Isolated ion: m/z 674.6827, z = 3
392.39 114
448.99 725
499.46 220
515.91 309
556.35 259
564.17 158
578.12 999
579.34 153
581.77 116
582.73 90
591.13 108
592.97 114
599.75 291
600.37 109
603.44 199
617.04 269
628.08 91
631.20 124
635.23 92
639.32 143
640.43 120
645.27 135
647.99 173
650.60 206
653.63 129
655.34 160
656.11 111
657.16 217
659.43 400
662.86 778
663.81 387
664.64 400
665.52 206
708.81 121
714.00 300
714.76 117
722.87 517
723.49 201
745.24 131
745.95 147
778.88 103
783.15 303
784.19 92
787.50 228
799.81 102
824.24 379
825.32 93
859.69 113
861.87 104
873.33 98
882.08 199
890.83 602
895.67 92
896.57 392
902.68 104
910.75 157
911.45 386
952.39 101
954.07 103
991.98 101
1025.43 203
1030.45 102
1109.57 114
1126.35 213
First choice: LKYQHLITNSFVEC(cam)NR
Estimated confidence: very high
Alternative assignments: n/a
Chemical formula: C89H140N26O26S; Theoretical neutral mass: 2021.0153 Da; Precursor error: +5.4 ppm; Bonds covered: 9 of 15; Protein's organism: Homo sapiens; Neutral mass: 2021.026 Da; Residues the ladder does not order: L1-K2, Y3-Q4, H5-L6, F11-V12, C14-R16
Fragment annotation:
392.39 114 b6++
448.99 725 y3
499.46 220 b8++
515.91 309 unknown
556.35 259 b9++
564.17 158 unknown
578.12 999 y4
579.34 153 unknown
581.77 116 unknown
582.73 90 unknown
591.13 108 unknown
592.97 114 unknown
599.75 291 b10++
600.37 109 unknown
603.44 199 unknown
617.04 269 unknown
628.08 91 unknown
631.20 124 unknown
635.23 92 unknown
639.32 143 unknown
640.43 120 unknown
645.27 135 unknown
647.99 173 unknown
650.60 206 unknown
653.63 129 unknown
655.34 160 unknown
656.11 111 unknown
657.16 217 unknown
659.43 400 unknown
662.86 778 unknown
663.81 387 unknown
664.64 400 unknown
665.52 206 unknown
708.81 121 unknown
714.00 300 b12-H2O++
714.76 117 unknown
722.87 517 b12++
723.49 201 unknown
745.24 131 y12++
745.95 147 unknown
778.88 103 unknown
783.15 303 b6
784.19 92 b6 iso1
787.50 228 b13++
799.81 102 unknown
824.24 379 y6
825.32 93 y6 iso1
859.69 113 unknown
861.87 104 unknown
873.33 98 unknown
882.08 199 unknown
890.83 602 y14++
895.67 92 unknown
896.57 392 b7
902.68 104 unknown
910.75 157 unknown
911.45 386 y7
952.39 101 unknown
954.07 103 unknown
991.98 101 unknown
1025.43 203 y8
1030.45 102 unknown
1109.57 114 unknown
1126.35 213 y9

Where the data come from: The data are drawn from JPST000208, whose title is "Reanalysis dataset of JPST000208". Source species: Homo sapiens. Experimental condition: material: cultured cells; health: colorectal cancer; mixed cell lines: SW480 (non-metastatic) and SW620 (metastatic). The protease here was trypsin. Analysis was carried out on LTQ Orbitrap Velos. Fragment masses are of low resolution, good to about 0.5 m/z.